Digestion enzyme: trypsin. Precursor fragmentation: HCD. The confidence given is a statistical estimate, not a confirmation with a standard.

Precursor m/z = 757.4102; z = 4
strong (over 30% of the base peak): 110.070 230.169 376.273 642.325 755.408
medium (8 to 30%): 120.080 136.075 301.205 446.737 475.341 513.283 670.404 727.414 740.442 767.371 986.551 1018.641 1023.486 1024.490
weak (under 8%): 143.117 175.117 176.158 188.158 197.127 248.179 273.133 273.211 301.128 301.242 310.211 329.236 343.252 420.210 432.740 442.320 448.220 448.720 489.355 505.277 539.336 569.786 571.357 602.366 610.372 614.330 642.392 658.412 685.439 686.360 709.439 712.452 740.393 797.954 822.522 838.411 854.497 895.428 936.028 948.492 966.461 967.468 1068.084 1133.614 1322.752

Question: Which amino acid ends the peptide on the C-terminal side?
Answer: Lysine, i.e. K.

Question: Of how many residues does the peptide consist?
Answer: A total of 22 residues.

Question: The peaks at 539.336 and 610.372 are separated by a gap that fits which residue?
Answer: gap=71.036; residue=alanine (A); residue mass=71.037

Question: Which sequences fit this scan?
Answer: {"[+229.1629]-APDELHYTYLDTFGRPVIVAYK[+229.1629]": "confident, 99%"}

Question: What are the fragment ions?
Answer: imm H 110.070, tag ion 230.169, b5 755.408, y1 376.273, b4 642.325, imm Y 136.075, imm F 120.080, b3 513.283, y15 2+ 986.551, b1 301.205, y11 2+ 740.442, a5 727.414, b6 2+ 446.737, y7 1018.641, y3 610.372, y4 709.439, y16 2+ 1068.084, y2 539.336, a4 614.330, y13 2+ 854.497, y14 2+ 936.028, b8-H2O 2+ 569.786, y12 2+ 797.954, int HY 301.128, int PV 197.127, a1 273.211, y5 822.522, int PVI 310.211, int HY-CO 273.133

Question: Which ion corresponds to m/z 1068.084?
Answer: The peak at m/z 1068.084 is y16 2+: the last 16 residues (YTYLDTFGRPVIVAYK), charge 2+.

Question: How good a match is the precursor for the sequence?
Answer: Error -6.7 ppm vs. calculated m/z 757.4152.